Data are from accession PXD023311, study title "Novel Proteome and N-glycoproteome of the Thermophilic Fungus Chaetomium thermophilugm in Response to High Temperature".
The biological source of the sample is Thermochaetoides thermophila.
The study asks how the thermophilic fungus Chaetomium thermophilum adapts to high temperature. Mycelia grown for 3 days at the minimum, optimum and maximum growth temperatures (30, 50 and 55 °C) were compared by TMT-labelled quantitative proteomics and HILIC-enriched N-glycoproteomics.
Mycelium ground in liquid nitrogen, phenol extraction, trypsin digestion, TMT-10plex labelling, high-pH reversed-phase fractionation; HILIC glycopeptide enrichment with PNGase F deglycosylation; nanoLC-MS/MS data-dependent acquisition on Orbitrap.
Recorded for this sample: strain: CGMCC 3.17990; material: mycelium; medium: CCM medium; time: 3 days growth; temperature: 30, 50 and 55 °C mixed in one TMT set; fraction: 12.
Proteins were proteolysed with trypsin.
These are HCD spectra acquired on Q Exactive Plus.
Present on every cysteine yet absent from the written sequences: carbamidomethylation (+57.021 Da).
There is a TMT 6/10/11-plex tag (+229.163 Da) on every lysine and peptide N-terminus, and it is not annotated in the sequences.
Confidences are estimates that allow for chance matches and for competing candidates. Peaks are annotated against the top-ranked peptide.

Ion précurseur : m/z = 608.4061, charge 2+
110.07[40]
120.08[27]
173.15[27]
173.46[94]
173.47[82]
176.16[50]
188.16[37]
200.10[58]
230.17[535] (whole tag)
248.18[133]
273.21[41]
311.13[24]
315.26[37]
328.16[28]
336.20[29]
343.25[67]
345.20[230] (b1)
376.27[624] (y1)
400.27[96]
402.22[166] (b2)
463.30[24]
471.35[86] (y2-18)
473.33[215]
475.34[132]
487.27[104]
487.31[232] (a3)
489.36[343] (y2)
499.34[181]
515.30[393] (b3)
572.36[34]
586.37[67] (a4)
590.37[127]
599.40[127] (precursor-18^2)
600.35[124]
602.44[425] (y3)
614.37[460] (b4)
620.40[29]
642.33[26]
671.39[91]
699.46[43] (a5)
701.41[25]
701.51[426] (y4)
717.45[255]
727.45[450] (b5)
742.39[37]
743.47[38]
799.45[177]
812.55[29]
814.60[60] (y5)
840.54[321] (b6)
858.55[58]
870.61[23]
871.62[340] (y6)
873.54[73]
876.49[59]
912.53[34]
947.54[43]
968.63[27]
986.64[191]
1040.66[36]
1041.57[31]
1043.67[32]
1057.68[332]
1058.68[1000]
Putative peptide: DGIVLLK [confident, 99%]
Modifications: only the fixed ones
Monoisotopic mass: 1214.8004 Da
Precursor error: -2.3 ppm
Intensity explained: 54%
Bond coverage: 6 of 6
Source protein: Beta-glucosidase cel3A (CTHT_0064940, G0SG40)
Protein positions: 355-361
Taxon: Chaetomium thermophilum